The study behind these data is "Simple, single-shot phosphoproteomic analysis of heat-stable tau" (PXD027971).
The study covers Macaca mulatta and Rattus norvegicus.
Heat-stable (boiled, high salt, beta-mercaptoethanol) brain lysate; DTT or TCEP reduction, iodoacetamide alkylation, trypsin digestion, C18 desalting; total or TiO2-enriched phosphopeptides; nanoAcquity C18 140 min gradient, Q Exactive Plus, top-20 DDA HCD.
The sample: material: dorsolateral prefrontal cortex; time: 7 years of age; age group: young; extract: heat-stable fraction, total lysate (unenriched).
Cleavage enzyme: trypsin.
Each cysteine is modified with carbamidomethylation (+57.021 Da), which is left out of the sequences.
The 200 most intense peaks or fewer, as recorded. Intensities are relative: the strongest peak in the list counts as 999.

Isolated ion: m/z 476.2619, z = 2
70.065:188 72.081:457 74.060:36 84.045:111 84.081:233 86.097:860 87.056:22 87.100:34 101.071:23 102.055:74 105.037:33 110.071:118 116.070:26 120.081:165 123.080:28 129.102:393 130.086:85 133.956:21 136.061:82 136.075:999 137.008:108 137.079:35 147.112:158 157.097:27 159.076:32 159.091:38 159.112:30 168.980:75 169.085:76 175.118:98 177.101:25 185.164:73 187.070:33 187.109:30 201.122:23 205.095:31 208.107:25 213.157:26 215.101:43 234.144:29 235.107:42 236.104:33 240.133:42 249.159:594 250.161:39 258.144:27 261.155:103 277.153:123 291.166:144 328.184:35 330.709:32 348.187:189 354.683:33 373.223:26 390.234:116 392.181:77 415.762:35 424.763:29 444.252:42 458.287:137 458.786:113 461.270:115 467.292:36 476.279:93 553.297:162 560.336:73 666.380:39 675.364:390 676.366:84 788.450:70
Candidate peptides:
1. YLDVISNK - 99%
PTMs: none
Formula: C43H70N10O14
Precursor mass error: +2.0 ppm
Share of listed intensity explained: 66%
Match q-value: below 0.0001
Stretches of unproven order: none
Peaks accounted for: 72.08: imm. V, 84.08: imm. K-NH3, 86.10: imm. L/I, 87.06: imm. N, 87.10: imm. L/I isotope, 129.10: y1-H2O, 130.09: y1-NH3, 136.08: imm. Y, 137.08: imm. Y isotope, 147.11: y1, 185.16: int. VI-CO, 187.11: int. DV-CO, 201.12: int. IS, 213.16: int. VI, 215.10: int. DV, 249.16: a2, 250.16: a2 isotope, 261.16: y2, 277.15: b2, 328.18: int. LDV, 348.19: y3, 392.18: b3, 461.27: y4, 560.34: y5, 675.36: y6, 676.37: y6 isotope, 788.45: y7